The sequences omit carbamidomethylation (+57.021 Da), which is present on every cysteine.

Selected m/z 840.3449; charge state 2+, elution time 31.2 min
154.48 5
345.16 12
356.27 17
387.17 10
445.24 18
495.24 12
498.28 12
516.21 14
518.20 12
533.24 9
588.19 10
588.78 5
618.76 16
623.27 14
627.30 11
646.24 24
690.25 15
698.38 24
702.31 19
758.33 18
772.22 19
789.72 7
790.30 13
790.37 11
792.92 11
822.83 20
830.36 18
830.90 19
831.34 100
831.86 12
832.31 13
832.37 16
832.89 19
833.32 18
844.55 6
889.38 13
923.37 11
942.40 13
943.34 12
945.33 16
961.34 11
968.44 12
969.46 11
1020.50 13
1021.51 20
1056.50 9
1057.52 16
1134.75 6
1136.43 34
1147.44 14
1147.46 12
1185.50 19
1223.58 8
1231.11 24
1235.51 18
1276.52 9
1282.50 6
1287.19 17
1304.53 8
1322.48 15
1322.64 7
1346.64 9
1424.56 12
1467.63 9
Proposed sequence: QQFESVEWY(+79.97)NNR
Posterior probability: 90%
Mods: phosphorylation on Y9 | Elemental formula: C71H99N20O26P | Intensity explained: 26% | Cleavages seen: 5 of 11 | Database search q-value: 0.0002 | Taxon: Homo sapiens
Fragment assignments: prec-H2O++ 831.34; y4+ 646.24; b6-NH3+ 702.31; b7-H2O+ 830.36; b4-NH3+ 516.21; y5+ 832.31; y6-H2O+ 943.34; y8+ 1147.46; y6+ 961.34; b3-NH3+ 387.17; b4+ 533.24; y9+ 1276.52

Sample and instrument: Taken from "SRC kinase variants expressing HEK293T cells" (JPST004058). Organism: Homo sapiens. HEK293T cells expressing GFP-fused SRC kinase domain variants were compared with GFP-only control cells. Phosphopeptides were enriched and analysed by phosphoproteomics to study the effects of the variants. Conditions of this sample: strain: HEK293T; material: cell lysate; extract: TiO2 phosphopeptide enrichment. The digest was prepared with trypsin.